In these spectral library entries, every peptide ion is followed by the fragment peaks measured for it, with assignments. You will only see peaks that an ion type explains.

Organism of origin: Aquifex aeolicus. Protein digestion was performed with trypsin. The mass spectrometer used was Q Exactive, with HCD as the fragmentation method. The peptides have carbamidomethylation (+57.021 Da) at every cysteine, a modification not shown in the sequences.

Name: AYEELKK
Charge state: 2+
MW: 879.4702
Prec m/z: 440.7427
Product m/z  int          label
207.113      100          a2
646.375      56           y5
500.303      56           y4-NH3
809.442      20           y6
405.222      20           y6++
517.339      17           y4
235.107      15           b2
275.209      11           y2
242.186      10           int LK
Reliability: highly likely

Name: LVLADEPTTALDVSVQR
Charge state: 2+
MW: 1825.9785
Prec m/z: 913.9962
Product m/z  int          label
1186.642     100          y11
213.160      34           b2
1430.699     25           y13
300.155      14           int LAD
1501.747     14           y14
588.346      14           y5
185.164      13           a2
429.196      12           int LADE
988.536      12           y9
593.823      12           y11++
887.491      11           y8
326.244      11           b3
816.457      10           y7
1315.687     10           y12
489.276      9            y4
703.371      9            y6
1089.589     8            y10
175.119      7            y1
401.201      6            int TALD
512.312      6            b5
185.128      5            int LA
284.197      5            int VLA
Reliability: almost certain